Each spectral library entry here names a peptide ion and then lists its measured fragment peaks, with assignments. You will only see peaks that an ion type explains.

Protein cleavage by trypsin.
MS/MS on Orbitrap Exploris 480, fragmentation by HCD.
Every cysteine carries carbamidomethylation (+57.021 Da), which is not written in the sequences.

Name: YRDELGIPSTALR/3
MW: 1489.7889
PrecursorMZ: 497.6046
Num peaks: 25
136.076 160 imm. Y
157.097 86 internal PS-CO
158.092 33 y1-NH3
167.082 27 internal PS-H2O
175.119 188 y1
185.092 64 internal PS
288.204 27 y2
303.145 31 b2-NH3
313.685 31 y6-H2O++
322.690 491 y6++
357.177 31 internal PSTA
359.239 56 y3
435.199 36 b3
460.288 189 y4
536.246 28 a4
547.320 570 y5
564.240 111 b4
626.362 71 y6-H2O
627.349 46 y6-NH3
644.372 999 y6
677.321 56 b5
706.352 130 a6
734.346 977 b6
819.435 481 a7
847.430 227 b7
Probability: 99%